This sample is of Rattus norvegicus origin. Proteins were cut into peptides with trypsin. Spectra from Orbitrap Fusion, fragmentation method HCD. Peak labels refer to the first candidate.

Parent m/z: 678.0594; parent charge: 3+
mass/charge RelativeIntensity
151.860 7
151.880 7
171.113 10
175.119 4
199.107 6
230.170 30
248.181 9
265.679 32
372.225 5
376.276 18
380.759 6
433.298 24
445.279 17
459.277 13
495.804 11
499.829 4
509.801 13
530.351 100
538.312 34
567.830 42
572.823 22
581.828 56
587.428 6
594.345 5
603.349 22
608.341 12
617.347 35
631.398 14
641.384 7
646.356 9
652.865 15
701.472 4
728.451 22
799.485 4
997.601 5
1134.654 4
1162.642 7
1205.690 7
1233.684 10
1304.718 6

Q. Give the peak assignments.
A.
- 376.276: y1
- 433.298: y2
- 530.351: y3
- 265.679: y3^2
- 631.398: y4
- 728.451: y5
- 799.485: y6
- 587.428: b1
- 701.472: b2
- 459.277: b4^2
- 509.801: b5^2
- 538.312: b6^2
- 1162.642: b7
- 581.828: b7^2
- 1233.684: b8
- 617.347: b8^2
- 1304.718: b9
- 652.865: b9^2
- 572.823: b7-H2O^2
- 608.341: b8-H2O^2
- 1134.654: a7
- 1205.690: a8
- 171.113: internal PT-CO
- 199.107: internal PT
- 230.170: tag ion

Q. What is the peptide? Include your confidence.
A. [TMT6plex]-K[TMT6plex]NSETGSAAPTPGK[TMT6plex] - 99%